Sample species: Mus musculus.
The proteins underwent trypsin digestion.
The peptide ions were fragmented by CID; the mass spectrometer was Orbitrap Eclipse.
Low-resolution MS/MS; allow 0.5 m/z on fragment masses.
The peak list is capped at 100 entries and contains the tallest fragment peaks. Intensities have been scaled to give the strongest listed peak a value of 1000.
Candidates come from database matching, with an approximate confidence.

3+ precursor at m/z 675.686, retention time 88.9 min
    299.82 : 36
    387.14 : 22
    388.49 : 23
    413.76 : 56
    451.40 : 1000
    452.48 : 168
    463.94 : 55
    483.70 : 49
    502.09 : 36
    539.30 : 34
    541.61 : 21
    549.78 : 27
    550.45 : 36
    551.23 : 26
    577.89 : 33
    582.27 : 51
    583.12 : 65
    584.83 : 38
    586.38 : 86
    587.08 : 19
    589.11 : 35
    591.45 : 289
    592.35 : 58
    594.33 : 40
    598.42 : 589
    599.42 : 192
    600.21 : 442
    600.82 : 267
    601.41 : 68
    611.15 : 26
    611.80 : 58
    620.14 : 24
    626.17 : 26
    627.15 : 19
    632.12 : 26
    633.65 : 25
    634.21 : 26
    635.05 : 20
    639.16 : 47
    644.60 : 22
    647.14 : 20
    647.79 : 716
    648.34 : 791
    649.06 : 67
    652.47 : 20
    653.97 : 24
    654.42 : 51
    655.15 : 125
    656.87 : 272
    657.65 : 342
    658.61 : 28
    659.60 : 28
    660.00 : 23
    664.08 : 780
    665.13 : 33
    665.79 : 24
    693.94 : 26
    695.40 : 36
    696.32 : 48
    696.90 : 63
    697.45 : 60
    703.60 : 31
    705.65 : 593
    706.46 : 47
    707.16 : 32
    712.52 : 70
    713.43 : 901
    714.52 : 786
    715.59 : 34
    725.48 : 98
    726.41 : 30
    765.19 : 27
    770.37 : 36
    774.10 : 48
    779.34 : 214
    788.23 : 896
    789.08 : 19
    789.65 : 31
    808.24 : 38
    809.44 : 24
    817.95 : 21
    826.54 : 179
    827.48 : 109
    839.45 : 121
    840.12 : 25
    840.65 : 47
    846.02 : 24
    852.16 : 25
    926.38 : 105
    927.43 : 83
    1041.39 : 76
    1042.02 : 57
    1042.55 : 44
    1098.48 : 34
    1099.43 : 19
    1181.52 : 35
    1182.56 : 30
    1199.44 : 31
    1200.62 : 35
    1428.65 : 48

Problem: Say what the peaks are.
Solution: 451.40 (y1 +K[+304.2071]), 598.42 (y2 +F), 713.43 (y3 +D), 826.54 (y4 +L), 539.30 (b2 +[+304.2071]-SF), 654.42 (b3 +D), 725.48 (b4 +A), 839.45 (b5 +N), 926.38 (b6 +S), 1098.48 (b8 +DG), 600.21 (b9 2+ +T), 656.87 (b10 2+ +L), 788.23 (b12 2+ +DF), 695.40 (y3-H2O), 1181.52 (b9-H2O), 591.45 (b9-H2O 2+), 647.79 (b10-H2O 2+), 705.65 (b11-H2O 2+), 779.34 (b12-H2O 2+ or b12-NH3 2+), 452.48 (y1 13C), 599.42 (y2 13C), 726.41 (b4 13C), 827.48 (y4 13C), 1099.43 (b8 13C)

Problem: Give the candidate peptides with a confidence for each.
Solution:
1. [+304.2071]-SFDANSDGTLDFK[+304.2071] 99%